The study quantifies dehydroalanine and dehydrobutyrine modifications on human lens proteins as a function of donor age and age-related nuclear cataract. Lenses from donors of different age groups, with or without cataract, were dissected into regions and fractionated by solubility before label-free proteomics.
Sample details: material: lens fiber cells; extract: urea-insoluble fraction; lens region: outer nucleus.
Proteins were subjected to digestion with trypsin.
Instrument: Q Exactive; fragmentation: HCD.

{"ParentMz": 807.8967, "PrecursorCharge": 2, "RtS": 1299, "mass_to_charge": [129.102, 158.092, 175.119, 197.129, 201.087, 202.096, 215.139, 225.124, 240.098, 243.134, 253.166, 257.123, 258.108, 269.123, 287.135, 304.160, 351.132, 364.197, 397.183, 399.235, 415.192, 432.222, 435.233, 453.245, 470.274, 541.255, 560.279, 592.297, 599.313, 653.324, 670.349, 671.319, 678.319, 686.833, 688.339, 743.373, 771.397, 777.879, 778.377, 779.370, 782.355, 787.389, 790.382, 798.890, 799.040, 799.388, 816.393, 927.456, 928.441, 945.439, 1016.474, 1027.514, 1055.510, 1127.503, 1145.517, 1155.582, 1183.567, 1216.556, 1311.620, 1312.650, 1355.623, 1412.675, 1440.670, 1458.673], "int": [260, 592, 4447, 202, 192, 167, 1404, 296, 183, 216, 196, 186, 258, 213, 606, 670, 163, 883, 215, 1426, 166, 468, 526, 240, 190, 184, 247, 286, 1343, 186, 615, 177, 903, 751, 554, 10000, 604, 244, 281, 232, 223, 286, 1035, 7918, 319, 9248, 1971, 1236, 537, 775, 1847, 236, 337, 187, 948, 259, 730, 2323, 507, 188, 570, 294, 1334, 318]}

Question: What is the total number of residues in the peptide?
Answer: 13 residues.

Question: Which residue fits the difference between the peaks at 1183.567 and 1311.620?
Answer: Gap: 128.053 | Match: glutamine (Q) | Residue mass: 128.059

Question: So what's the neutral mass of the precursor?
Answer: Multiplying (m/z − 1.00728) by 2 gives a neutral mass of 1613.779 Da.

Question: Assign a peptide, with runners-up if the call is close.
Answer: {"EIRAEAEQQQQER": "very high, 99%"}

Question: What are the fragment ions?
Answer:
ion	m/z
y12^2	743.37
b7	799.39
prec-H2O^2	798.89
y1	175.12
y10	1216.56
y6	816.39
y8	1016.47
b3	399.24
a2	215.14
b5	599.31
b12	1440.67
b8	927.46
y9	1145.52
y11-NH3^2	678.32
y7	945.44
y11^2	686.83
b10	1183.57
y2	304.16
b6	670.35
y2-NH3	287.14
a7	771.40
y1-NH3	158.09
y11-NH3	1355.62
y5	688.34
b11	1311.62
y3	432.22
b9	1055.51
b2-H2O	225.12
a12	1412.68
b10^2	592.30
a10	1155.58
internal EQ	258.11
y4	560.28
b4-NH3	453.25
a9	1027.51
b2	243.13
internal AE	201.09
b4	470.27
y9-H2O	1127.50
b6-NH3	653.32
internal QQ	257.12
internal EQ-H2O	240.10
y5-NH3	671.32
y3-NH3	415.19

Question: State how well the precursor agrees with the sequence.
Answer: Calculated m/z 807.8952 implies an error of +1.9 ppm.

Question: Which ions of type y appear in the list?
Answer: y1, y2, y3, y4, y5, y6, y7, y8, y9, y10, y11 and y12.